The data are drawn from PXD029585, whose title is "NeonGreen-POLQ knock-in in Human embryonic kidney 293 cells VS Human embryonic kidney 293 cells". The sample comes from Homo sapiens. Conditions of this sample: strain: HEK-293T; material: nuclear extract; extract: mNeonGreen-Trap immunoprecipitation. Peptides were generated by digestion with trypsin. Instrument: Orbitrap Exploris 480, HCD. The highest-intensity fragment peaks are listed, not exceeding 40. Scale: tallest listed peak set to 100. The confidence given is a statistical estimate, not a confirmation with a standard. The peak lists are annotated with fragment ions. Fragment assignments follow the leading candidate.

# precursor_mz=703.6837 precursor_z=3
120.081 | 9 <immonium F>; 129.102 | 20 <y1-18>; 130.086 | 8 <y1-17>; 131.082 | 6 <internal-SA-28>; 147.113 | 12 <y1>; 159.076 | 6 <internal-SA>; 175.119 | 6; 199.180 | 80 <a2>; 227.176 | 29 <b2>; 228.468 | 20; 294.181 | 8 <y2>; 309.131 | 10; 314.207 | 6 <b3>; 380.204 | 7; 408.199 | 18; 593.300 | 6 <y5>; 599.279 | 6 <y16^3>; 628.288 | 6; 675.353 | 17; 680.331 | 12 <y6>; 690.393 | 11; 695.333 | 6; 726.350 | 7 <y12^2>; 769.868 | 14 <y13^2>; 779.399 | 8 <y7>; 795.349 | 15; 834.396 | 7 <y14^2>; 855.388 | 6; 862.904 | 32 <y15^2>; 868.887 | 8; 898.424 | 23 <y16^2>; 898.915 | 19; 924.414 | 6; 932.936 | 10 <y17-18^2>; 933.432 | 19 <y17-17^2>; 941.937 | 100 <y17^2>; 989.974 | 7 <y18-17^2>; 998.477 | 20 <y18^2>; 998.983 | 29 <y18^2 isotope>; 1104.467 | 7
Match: ILSAGESSHRYEVSGQNFK (firm, 99%)
PTMs: none | Theoretical neutral mass: 2108.0287 Da | Explained intensity: 75% | Source protein: Zinc finger protein 594 (ZNF594, Q96JF6) | Residues: 91-109 | Measured neutral mass: 2108.029 Da | Stretches of unproven order: S8-E12, G15-N17